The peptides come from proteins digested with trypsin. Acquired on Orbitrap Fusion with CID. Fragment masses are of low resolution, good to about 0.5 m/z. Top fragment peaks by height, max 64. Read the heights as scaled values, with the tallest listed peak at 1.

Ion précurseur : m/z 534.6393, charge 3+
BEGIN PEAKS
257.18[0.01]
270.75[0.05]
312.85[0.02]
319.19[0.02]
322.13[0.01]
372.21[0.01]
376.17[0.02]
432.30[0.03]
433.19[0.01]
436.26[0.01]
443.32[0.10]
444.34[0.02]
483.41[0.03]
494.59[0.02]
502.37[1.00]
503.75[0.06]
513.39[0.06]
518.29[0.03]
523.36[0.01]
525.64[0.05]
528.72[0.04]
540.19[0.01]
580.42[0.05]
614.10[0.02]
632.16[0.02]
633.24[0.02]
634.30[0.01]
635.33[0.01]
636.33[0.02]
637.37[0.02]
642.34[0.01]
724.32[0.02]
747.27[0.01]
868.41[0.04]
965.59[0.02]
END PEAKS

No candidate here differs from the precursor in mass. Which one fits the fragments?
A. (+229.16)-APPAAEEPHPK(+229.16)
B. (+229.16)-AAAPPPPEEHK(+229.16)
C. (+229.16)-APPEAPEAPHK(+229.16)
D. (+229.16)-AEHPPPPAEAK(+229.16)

Answer: B

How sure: confident, 99%
Annotation: {"b4^2": 270.75, "b5^2": 319.19, "y1": 376.17, "b3": 443.32, "b3 iso1": 444.34, "y6^2": 483.41, "y2": 513.39, "precursor-18^3": 528.72, "y8^2": 580.42, "b10^2": 614.10, "y5": 868.41}